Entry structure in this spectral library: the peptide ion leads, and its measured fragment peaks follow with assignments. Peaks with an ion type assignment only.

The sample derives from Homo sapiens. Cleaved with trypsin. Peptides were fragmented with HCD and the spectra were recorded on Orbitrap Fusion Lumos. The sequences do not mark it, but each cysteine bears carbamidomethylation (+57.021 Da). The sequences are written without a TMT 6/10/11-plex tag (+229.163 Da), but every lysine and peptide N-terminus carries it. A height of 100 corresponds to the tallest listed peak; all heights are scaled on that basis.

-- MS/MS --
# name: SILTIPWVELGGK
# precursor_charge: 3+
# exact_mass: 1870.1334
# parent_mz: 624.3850
mz                 relative abundance Annotation
========================================================
159.09             11                 imm(W)
197.13             4                  internal LT-H2O
201.12             6                  internal VE-CO
215.14             4                  internal LT
229.12             5                  internal VE
230.17             16                 whole tag
256.14             20                 internal PW-CO
284.14             40                 internal PW
317.20             3                  b1
376.28             19                 y1
383.21             13                 internal PWV
430.29             7                  b2
433.30             29                 y2
490.32             100                y3
512.25             14                 internal PWVE
543.37             12                 b3
603.40             35                 y4
626.41             26                 b4-H2O
644.42             61                 b4
714.43             5                  y5-H2O
729.51             8                  a5
732.44             35                 y5
739.49             32                 b5-H2O
757.50             87                 b5
831.51             13                 y6
1012.63            4                  a7
1040.63            15                 b7
Confidence: 0.99

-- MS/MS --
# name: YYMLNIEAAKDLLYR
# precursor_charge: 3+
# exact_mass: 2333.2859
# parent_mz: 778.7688
mz                 relative abundance Annotation
========================================================
136.08             41                 imm(Y)
175.12             45                 y1
230.17             100                whole tag
243.14             10                 internal IE
321.16             23                 y2-NH3
365.24             15                 a1
393.23             27                 b1
451.26             10                 y3
556.30             32                 b2
564.35             62                 y4
589.85             21                 y8²⁺
687.34             44                 b3
773.09             13                 precursor-NH3³⁺
773.44             22                 precursor-NH3³⁺ isotope
800.42             35                 b4
885.98             55                 b11²⁺
914.46             60                 b5
971.53             36                 y14²⁺
Confidence: 0.99